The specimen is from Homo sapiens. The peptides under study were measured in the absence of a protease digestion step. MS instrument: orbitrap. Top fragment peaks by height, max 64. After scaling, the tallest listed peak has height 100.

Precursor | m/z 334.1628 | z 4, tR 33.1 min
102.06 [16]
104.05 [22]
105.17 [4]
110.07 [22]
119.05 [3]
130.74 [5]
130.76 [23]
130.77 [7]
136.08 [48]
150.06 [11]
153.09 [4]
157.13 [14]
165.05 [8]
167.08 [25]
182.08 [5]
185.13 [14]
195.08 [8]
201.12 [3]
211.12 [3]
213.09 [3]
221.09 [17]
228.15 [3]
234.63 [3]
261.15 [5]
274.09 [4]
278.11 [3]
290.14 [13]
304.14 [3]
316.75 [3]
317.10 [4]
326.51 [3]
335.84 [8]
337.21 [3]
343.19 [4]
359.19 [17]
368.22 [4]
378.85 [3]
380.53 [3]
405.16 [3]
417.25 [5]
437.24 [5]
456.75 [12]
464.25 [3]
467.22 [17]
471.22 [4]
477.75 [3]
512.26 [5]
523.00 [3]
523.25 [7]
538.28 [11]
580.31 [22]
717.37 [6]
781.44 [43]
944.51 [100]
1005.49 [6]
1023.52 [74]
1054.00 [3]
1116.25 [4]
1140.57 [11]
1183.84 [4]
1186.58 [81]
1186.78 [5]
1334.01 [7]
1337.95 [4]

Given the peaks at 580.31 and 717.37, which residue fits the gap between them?
The difference is 137.06, which corresponds to histidine (H), residue mass 137.06.

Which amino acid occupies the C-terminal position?
That is tyrosine (Y).

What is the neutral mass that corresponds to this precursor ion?
With 1.00728 as the proton mass, (m/z − 1.00728) × 4 = 1332.622 Da.

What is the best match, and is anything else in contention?
1. EEMARHLREY [very high]

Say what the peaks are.
944.51 -> y7; 1186.58 -> y9-H2O; 1023.52 -> b8; 136.08 -> Imm-Y; 110.07 -> Imm-H; 580.31 -> y4; 104.05 -> Imm-M; 359.19 -> y5++; 467.22 -> y3; 102.06 -> a1; 538.28 -> y8++; 717.37 -> y5; 437.24 -> y6++; 512.26 -> b8++; 182.08 -> y1; 464.25 -> y7-NH3++; 228.15 -> int AR

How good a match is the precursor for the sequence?
From the calculated m/z, 334.1634, an error of -1.8 ppm follows.